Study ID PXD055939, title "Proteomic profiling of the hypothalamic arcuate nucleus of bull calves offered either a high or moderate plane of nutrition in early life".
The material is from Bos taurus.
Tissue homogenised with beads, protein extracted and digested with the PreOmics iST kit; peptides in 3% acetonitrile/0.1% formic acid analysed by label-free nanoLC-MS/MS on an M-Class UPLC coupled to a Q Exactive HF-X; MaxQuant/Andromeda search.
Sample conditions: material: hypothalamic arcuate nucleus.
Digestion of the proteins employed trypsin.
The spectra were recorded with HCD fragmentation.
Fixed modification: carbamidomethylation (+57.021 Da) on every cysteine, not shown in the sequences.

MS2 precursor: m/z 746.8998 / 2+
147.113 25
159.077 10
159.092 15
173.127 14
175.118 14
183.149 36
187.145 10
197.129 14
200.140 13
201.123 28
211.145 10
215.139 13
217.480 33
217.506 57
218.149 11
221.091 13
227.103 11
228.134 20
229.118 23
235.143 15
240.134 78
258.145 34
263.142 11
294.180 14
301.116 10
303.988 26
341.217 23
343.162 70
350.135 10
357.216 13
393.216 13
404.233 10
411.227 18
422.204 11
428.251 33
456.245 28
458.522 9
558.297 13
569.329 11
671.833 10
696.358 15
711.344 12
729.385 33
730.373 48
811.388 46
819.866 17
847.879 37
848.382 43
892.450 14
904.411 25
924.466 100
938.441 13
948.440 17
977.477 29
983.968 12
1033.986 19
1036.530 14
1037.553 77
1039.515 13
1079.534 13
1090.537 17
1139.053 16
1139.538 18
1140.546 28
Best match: LDNLLLDTEGYVK, confident, 99%
Mods: none | Calculated monoisotopic mass: 1491.7821 Da | Precursor error: +2.0 ppm | Matched intensity: 33% | Protein's organism: Bos taurus
Marked peaks: [(147.113, "y1"), (201.123, "a2"), (229.118, "b2"), (341.217, "internal NLL"), (343.162, "b3"), (350.135, "internal EGY"), (428.251, "a4"), (456.245, "b4"), (569.329, "b5"), (696.358, "y6"), (811.388, "y7"), (924.466, "y8"), (1037.553, "y9")]